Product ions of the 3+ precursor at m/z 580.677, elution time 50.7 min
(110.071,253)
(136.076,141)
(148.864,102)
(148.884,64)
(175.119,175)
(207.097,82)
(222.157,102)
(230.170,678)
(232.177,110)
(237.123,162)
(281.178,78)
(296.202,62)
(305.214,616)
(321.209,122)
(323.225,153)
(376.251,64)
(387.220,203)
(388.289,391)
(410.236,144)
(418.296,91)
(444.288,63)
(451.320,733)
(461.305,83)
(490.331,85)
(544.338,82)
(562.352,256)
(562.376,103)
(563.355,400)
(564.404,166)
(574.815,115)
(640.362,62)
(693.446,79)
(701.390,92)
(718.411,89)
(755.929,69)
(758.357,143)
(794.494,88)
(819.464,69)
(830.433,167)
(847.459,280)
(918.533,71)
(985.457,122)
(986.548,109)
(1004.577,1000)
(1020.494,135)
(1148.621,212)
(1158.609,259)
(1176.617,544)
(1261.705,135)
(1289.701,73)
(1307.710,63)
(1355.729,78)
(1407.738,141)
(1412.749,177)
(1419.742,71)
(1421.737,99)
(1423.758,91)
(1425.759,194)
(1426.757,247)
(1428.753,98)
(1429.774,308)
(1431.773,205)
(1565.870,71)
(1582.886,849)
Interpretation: (tmtpro)-REQEVTELK(tmtpro), probability 0.99
Monoisotopic mass: 1739.0074 Da | Matched intensity: 30% | Protein's organism: Mus musculus | Stretches of unproven order: E2-Q3
Assignments:
- y1, 451.320
- y2, 564.404
- y3, 693.446
- y4, 794.494
- y8 2+, 640.362
- b3, 718.411
- b4, 847.459
- b7, 1176.617
- b8, 1289.701
- y8-H2O, 1261.705
- b3-NH3, 701.390
- b4-NH3, 830.433
- b7-H2O, 1158.609
- a4, 819.464
- a7, 1148.621
- whole tag, 305.214

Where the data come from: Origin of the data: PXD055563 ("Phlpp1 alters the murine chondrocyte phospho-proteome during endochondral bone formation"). Material from Mus musculus was analysed. Conditions of this sample: material: chondrocytes; extract: total protein (unenriched); fraction: 07. Protease for the digest: trypsin. The measurements were made on Orbitrap Fusion Lumos.